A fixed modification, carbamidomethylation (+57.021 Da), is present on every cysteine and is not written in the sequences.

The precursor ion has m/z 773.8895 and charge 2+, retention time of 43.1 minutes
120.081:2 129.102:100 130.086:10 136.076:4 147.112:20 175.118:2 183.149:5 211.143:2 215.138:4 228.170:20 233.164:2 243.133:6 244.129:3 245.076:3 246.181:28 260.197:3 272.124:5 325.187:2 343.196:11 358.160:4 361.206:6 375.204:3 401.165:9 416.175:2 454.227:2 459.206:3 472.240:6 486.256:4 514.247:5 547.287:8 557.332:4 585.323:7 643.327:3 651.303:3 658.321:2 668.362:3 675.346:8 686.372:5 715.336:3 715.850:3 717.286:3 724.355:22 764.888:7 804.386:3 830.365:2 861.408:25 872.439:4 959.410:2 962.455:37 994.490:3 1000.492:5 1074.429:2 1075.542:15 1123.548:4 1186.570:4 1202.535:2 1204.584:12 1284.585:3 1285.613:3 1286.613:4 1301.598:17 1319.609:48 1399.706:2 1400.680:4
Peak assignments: y1 +K = 147.11; y2 +V = 246.18; y3 +D = 361.21; y4 +W = 547.29; y5 +Q = 675.35; y6 +E = 804.39; y7 +G = 861.41; y8 +T = 962.46; y9 +L = 1075.54; y10 +E = 1204.58; y11 +D = 1319.61; y12^2+ +K = 724.36; b2 +VK = 228.17; b3 +D = 343.20; b4 +E = 472.24; b5 +L = 585.32; b6 +T = 686.37; b8 +GE = 872.44; b9 +Q = 1000.49; b10 +W = 1186.57; b11 +D = 1301.60; b11^2+ = 651.30; y1-18 = 129.10; y1-17 = 130.09; y5-17 = 658.32; b2-17 = 211.14; b3-18 = 325.19; b4-18 = 454.23; b6-18 = 668.36; a5 = 557.33; p-18^2+ = 764.89; internal LT = 215.14; internal EL = 243.13; internal KD = 244.13; internal DE = 245.08; internal DEL = 358.16; internal TGEQ = 416.18; internal DELT = 459.21; internal KDEL = 486.26
Hits:
1) VKDELTGEQWDVK: very strong, 99%
PTMs: none | Molecular formula: C68H107N17O24 | Taxon: Nasonia vitripennis | Stretches of unproven order: none

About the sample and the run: The analysed material came from Nasonia vitripennis. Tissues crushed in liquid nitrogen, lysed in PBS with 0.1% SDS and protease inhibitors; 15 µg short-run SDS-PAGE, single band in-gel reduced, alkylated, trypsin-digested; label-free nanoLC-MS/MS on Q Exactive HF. The proteins underwent trypsin digestion. Measurements were performed with Q Exactive HF as the instrument.